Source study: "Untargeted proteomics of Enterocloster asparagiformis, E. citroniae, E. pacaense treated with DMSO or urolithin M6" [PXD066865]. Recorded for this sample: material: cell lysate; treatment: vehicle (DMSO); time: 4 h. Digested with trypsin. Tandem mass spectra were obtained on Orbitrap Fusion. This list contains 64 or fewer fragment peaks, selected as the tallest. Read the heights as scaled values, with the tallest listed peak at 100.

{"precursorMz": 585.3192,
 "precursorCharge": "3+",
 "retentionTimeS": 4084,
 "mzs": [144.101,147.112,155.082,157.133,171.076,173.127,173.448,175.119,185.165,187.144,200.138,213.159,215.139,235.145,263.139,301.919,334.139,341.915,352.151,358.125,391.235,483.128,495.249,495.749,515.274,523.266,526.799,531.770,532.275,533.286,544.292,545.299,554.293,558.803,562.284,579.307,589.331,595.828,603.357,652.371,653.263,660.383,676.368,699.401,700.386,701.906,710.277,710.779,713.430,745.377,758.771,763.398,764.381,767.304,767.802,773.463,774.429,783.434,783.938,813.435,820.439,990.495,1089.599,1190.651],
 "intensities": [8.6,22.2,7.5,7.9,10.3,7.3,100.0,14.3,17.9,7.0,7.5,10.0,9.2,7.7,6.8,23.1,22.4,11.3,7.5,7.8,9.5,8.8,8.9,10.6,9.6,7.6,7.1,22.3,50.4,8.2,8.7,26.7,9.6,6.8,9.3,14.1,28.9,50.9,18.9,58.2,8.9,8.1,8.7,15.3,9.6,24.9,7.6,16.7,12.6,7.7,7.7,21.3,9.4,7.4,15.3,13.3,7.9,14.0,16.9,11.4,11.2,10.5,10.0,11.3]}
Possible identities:
1. STYVITGGTTGIGAATRK: 90%
Modified residues: none; Elemental formula: C75H128N22O26; Theoretical neutral mass: 1752.9370 Da; Precursor error: -0.7 ppm; Share of listed intensity explained: 32%; Cleavages seen: 8 of 17; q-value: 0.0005; Measured neutral mass: 1752.936 Da
Annotation:
147.112 → y1
171.076 → b2-H2O
334.139 → b3-H2O
352.151 → b3
545.299 → y12++
595.828 → y13++
603.357 → y6
652.371 → y14++
701.906 → y15++
773.463 → y8
774.429 → y16-H2O++
783.434 → y16++
783.938 → y16++ iso1
1089.599 → y12
1190.651 → y13